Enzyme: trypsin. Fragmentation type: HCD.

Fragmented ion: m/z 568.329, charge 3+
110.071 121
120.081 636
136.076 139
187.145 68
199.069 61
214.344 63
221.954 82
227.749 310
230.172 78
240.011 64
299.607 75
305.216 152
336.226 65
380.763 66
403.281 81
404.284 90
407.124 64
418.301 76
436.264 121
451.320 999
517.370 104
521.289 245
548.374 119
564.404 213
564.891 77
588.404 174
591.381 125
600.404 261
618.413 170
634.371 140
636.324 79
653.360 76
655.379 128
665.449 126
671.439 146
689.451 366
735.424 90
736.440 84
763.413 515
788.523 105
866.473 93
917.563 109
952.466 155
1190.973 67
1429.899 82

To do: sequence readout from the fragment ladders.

Precursor at m/z 568.329 and 3+, hence neutral mass 1701.965 Da.

b ladder, starting at 1.007 for a proton, read from the N-terminus:
b1 404.284: +403.277 = V with the terminal +304.21
b2 517.370: +113.086 = L/I
b3 618.413: +101.043 = T
b4 689.451: +71.038 = A
b5 788.523: +99.072 = V
b6 917.563: +129.040 = E
Final b -> MH+ less water: 767.40 = a gap (residues unknown)

Result: [+304.2071]-VLTAVE[767.40 Da], incomplete where a mass is shown. Leu and Ile weigh the same, so both are written L.

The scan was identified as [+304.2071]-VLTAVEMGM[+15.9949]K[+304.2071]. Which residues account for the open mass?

767.40: MGM[+15.9949]K[+304.2071], 767.399 by calculation
Peptide mass: 1701.965 Da (calculated).

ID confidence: good, 95%
Labelled peaks:
ion	m/z
cleaved tag	305.22
b1+	404.28
y1+	451.32
b2+	517.37
y3-CH4SO+	591.38
b3-H2O+	600.40
b3+	618.41
y3+	655.38
b4-H2O+	671.44
b4+	689.45
b5+	788.52
b6+	917.56